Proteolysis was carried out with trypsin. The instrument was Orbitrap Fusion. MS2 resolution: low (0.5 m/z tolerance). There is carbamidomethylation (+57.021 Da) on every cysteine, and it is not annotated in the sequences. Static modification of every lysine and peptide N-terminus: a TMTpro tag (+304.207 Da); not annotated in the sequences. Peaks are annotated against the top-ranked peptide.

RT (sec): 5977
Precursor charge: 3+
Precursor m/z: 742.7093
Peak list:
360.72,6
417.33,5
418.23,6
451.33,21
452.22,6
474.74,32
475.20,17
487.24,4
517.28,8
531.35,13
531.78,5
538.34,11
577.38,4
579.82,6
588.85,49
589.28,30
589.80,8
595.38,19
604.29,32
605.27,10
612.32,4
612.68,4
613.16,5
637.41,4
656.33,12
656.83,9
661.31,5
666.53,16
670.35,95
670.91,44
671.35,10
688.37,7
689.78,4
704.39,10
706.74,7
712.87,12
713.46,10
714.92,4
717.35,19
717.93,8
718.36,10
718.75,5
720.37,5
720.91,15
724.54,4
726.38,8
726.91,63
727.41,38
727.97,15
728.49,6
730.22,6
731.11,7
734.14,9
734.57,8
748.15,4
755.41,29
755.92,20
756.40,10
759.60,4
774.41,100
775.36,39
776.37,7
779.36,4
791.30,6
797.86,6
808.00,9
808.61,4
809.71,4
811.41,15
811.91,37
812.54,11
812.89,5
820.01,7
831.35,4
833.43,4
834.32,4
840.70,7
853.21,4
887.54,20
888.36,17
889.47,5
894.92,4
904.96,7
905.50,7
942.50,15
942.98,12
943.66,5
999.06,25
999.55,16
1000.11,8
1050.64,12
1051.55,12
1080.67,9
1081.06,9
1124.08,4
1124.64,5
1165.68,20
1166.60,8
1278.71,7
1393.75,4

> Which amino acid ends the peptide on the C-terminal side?
Arginine (R)

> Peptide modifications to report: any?
Nope.

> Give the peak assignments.
- 418.23: y3+
- 604.29: y4+
- 717.35: y5+
- 774.41: y6+
- 887.54: y7+
- 1050.64: y8+
- 1165.68: y9+
- 1278.71: y10+
- 1393.75: y11+
- 811.41: y13++
- 720.37: b3+
- 360.72: b3++
- 833.43: b4+
- 417.33: b4++
- 474.74: b5++
- 531.35: b6++
- 588.85: b7++
- 670.35: b8++
- 726.91: b9++
- 755.41: b10++
- 904.96: b12++
- 577.38: a2+
- 775.36: y6+ iso1
- 1166.60: y9+ iso1

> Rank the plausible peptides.
YHDLDIDYIGIWNER
Posterior probability: 0.99
Could also be: none

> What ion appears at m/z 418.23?
m/z 418.23 corresponds to y3+, i.e. the last 3 residues (NER), charge 1+.